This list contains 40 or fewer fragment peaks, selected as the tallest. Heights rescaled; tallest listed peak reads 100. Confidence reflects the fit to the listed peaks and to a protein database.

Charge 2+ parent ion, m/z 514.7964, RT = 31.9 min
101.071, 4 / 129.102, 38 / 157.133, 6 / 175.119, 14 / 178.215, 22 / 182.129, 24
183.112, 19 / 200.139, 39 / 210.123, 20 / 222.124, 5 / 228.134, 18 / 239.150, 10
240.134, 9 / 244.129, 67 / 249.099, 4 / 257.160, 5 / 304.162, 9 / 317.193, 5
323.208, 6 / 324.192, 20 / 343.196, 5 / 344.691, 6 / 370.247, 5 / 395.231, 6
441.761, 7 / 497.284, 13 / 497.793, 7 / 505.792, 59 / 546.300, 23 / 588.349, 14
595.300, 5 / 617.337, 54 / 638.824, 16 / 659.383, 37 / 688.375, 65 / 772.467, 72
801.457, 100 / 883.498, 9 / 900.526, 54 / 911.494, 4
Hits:
1) QVLAAK[+114.0429]ER - near certain
PTMs: a diglycine remnant of ubiquitin on K6; Backbone bonds with an ion: 7 of 7; Protein's organism: Homo sapiens; Measured neutral mass: 1027.578 Da
Peak assignments: a1 at 101.071; y1 at 175.119; a2 at 200.139; b2-H2O at 210.123; b2 at 228.134; y2 at 304.162; b3-H2O at 323.208; b3-NH3 at 324.192; y5 2+ at 344.691; b4-NH3 at 395.231; y7-H2O 2+ at 441.761; precursor-H2O 2+ at 505.792; y3 at 546.300; y4 at 617.337; y5 at 688.375; y6 at 801.457; y7-NH3 at 883.498; y7 at 900.526

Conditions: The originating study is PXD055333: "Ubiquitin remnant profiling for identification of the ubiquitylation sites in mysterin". Sample species: Homo sapiens. Conditions of this sample: strain: HEK293T; material: cells; genotype: mysterin wild type overexpression; extract: K-ε-GG ubiquitin remnant peptide enrichment. Cleavage enzyme: trypsin. Acquisition: HCD on Orbitrap Fusion Lumos.